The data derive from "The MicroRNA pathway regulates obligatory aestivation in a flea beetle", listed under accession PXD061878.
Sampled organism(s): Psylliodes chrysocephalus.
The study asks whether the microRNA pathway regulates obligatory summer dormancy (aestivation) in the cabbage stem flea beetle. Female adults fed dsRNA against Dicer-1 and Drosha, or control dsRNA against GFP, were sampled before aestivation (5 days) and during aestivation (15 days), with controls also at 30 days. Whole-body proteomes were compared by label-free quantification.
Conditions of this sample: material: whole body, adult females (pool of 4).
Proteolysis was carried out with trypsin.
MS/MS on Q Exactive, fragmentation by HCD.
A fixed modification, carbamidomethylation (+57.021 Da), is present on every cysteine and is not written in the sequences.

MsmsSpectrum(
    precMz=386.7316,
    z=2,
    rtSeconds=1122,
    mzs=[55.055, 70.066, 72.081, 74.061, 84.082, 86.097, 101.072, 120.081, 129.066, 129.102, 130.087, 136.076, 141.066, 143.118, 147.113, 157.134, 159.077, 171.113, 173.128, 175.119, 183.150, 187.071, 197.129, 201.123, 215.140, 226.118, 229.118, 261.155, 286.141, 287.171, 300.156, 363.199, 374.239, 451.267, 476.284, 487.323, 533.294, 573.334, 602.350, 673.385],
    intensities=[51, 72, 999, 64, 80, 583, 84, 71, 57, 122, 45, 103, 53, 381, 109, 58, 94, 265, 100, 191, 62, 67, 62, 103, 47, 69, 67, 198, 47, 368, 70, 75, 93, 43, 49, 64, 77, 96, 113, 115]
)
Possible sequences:
* VADIINK	99%
Modified residues: none; Formula: C34H61N9O11; Backbone bonds with an ion: 6 of 6; Source protein: Fatty acid synthase (PSYICH_LOCUS3221, A0A9P0G9W7); Location: 2308-2314; Observed mass: 771.449 Da; Residues the ladder does not order: none
Ion assignments:
m/z 72.081: imm. V
m/z 84.082: imm. K-NH3
m/z 86.097: imm. L/I
m/z 129.102: y1-H2O
m/z 130.087: y1-NH3
m/z 143.118: a2
m/z 147.113: y1
m/z 159.077: internal AD-CO
m/z 171.113: b2
m/z 187.071: internal AD
m/z 201.123: internal DI-CO
m/z 229.118: internal DI
m/z 261.155: y2
m/z 286.141: b3
m/z 300.156: internal ADI
m/z 374.239: y3
m/z 487.323: y4
m/z 602.350: y5
m/z 673.385: y6